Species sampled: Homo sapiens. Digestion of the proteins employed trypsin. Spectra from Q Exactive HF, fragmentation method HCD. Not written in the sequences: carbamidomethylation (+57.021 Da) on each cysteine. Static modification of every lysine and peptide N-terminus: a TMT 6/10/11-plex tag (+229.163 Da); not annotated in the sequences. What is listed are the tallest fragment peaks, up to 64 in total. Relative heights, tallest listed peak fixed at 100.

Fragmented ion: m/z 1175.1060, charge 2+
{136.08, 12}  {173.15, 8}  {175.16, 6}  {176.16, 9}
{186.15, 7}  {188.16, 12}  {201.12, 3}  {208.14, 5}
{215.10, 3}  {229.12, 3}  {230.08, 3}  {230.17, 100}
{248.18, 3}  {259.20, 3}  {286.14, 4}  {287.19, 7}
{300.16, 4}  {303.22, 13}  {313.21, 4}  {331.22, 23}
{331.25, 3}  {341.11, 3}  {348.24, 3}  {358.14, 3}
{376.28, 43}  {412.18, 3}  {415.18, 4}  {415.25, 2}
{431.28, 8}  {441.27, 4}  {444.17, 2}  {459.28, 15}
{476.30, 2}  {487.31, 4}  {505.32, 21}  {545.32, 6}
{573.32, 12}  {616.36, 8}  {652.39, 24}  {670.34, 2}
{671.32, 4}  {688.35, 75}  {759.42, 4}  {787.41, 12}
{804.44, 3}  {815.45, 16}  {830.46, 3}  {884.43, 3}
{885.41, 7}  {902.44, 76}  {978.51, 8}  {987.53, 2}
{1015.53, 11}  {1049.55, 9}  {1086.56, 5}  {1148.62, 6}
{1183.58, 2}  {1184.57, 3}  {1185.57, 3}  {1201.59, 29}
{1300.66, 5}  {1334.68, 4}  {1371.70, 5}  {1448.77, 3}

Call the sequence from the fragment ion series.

The neutral mass is 2348.197 Da for the 2+ precursor at m/z 1175.1060.

Series: y; read from: C-terminus; start: water plus a proton (19.018):
y1 376.28: +357.26 = K(+229.16)
y2 505.32: +129.04 = E
y3 652.39: +147.07 = F
y4 815.45: +163.06 = Y
y5 978.51: +163.06 = Y
y6 1049.55: +71.04 = A
y7 1148.62: +99.07 = V
y? 1334.68: +186.06 = a gap that fits W, or A + D, or E + G (order open)
Delta (MH+ - last y): 1014.52 = a stretch that the mass alone does not identify

Here is the b series, read from the N-terminus and starting from a proton (1.007):
b1 331.22: +330.21 = T with the terminal +229.16
b2 459.28: +128.06 = Q
b3 573.32: +114.04 = N
b4 688.35: +115.03 = D
b5 787.41: +99.06 = V
b6 902.44: +115.03 = D
b7 1015.53: +113.09 = L/I
b8 1086.56: +71.03 = A
b9 1201.59: +115.03 = D
b10 1300.66: +99.07 = V
b11 1371.70: +71.04 = A

The match is the peptide TQNDVDIADVAYYFEK. Its calculated mass is 2348.194 Da. Telling L from I takes more than these masses.

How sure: 0.99
Ion assignments:
* 376.28 = y1
* 505.32 = y2
* 652.39 = y3
* 815.45 = y4
* 978.51 = y5
* 1049.55 = y6
* 1148.62 = y7
* 1334.68 = y9
* 331.22 = b1
* 459.28 = b2
* 573.32 = b3
* 688.35 = b4
* 787.41 = b5
* 902.44 = b6
* 1015.53 = b7
* 1086.56 = b8
* 1201.59 = b9
* 1300.66 = b10
* 1371.70 = b11
* 487.31 = y2-H2O
* 441.27 = b2-H2O
* 670.34 = b4-H2O
* 671.32 = b4-NH3
* 884.43 = b6-H2O
* 885.41 = b6-NH3
* 1183.58 = b9-H2O
* 1184.57 = b9-NH3
* 303.22 = a1
* 431.28 = a2
* 545.32 = a3
* 759.42 = a5
* 987.53 = a7
* 201.12 = internal-DI-CO
* 215.10 = internal-DV
* 229.12 = internal-DI
* 230.08 = internal-ND
* 286.14 = internal-ADV
* 300.16 = internal-DIA
* 358.14 = internal-QND
* 415.18 = internal-DIAD
* 444.17 = internal-NDVD
* 136.08 = immonium Y
* 230.17 = cleaved tag
* 1185.57 = b9-NH3 M+1